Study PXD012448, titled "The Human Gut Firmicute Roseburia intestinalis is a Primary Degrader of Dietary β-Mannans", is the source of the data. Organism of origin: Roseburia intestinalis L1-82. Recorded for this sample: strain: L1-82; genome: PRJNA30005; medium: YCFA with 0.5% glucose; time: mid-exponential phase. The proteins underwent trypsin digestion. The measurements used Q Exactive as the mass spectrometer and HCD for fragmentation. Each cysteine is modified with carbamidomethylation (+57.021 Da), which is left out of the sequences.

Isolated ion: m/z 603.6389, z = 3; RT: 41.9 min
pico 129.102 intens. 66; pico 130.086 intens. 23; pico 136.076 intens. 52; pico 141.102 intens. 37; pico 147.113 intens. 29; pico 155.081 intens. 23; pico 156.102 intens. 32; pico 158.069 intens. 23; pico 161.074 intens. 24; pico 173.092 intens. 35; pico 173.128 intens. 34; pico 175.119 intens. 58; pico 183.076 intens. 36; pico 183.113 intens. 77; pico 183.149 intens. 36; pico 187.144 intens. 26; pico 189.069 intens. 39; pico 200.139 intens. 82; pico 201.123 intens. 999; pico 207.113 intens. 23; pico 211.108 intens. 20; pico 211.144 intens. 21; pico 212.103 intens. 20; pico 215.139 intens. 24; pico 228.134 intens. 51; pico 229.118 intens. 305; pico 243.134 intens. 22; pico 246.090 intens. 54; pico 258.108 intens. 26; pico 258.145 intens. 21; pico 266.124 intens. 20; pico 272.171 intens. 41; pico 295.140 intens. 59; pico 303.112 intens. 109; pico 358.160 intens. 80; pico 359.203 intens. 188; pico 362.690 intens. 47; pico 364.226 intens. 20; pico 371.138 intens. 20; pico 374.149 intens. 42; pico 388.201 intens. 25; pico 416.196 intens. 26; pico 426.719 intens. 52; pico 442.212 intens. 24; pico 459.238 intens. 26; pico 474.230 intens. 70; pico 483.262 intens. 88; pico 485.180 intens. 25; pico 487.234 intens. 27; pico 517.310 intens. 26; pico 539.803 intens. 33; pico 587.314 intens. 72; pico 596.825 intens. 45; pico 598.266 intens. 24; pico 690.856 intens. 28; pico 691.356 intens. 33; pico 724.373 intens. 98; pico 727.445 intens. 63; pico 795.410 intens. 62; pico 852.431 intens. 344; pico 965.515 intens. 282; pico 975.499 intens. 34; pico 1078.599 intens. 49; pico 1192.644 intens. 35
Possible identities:
- DLEAGMNILGAHIDSPR, 99%
Mods: none
Calculated mass: 1807.8887 Da
Error: +3.4 ppm
Backbone bonds with an ion: 14 of 16
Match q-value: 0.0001
Precursor neutral mass: 1807.895 Da
Order not fixed by the main ion series: D1-L2, G5-M6
Peak assignments:
pico 129.102 intens. 66 = none; pico 130.086 intens. 23 = none; pico 136.076 intens. 52 = none; pico 141.102 intens. 37 = none; pico 147.113 intens. 29 = none; pico 155.081 intens. 23 = none; pico 156.102 intens. 32 = none; pico 158.069 intens. 23 = none; pico 161.074 intens. 24 = int(GM-CO); pico 173.092 intens. 35 = none; pico 173.128 intens. 34 = none; pico 175.119 intens. 58 = y(1); pico 183.076 intens. 36 = none; pico 183.113 intens. 77 = none; pico 183.149 intens. 36 = none; pico 187.144 intens. 26 = none; pico 189.069 intens. 39 = int(GM); pico 200.139 intens. 82 = int(NI-CO); pico 201.123 intens. 999 = a(2); pico 207.113 intens. 23 = none; pico 211.108 intens. 20 = b(2)-H2O; pico 211.144 intens. 21 = none; pico 212.103 intens. 20 = none; pico 215.139 intens. 24 = int(LE-CO); pico 228.134 intens. 51 = int(NI); pico 229.118 intens. 305 = b(2); pico 243.134 intens. 22 = int(LE); pico 246.090 intens. 54 = int(MN); pico 258.108 intens. 26 = int(EAG); pico 258.145 intens. 21 = none; pico 266.124 intens. 20 = int(GAH); pico 272.171 intens. 41 = y(2); pico 295.140 intens. 59 = none; pico 303.112 intens. 109 = int(GMN); pico 358.160 intens. 80 = b(3); pico 359.203 intens. 188 = y(3); pico 362.690 intens. 47 = y(6)²⁺; pico 364.226 intens. 20 = none; pico 371.138 intens. 20 = none; pico 374.149 intens. 42 = int(AGMN); pico 388.201 intens. 25 = none; pico 416.196 intens. 26 = int(GMNI); pico 426.719 intens. 52 = y(8)²⁺; pico 442.212 intens. 24 = none; pico 459.238 intens. 26 = none; pico 474.230 intens. 70 = y(4); pico 483.262 intens. 88 = y(9)²⁺; pico 485.180 intens. 25 = none; pico 487.234 intens. 27 = none; pico 517.310 intens. 26 = none; pico 539.803 intens. 33 = y(10)²⁺; pico 587.314 intens. 72 = y(5); pico 596.825 intens. 45 = y(11)²⁺; pico 598.266 intens. 24 = none; pico 690.856 intens. 28 = y(13)²⁺; pico 691.356 intens. 33 = y(13)²⁺+i; pico 724.373 intens. 98 = y(6); pico 727.445 intens. 63 = none; pico 795.410 intens. 62 = y(7); pico 852.431 intens. 344 = y(8); pico 965.515 intens. 282 = y(9); pico 975.499 intens. 34 = none; pico 1078.599 intens. 49 = y(10); pico 1192.644 intens. 35 = y(11)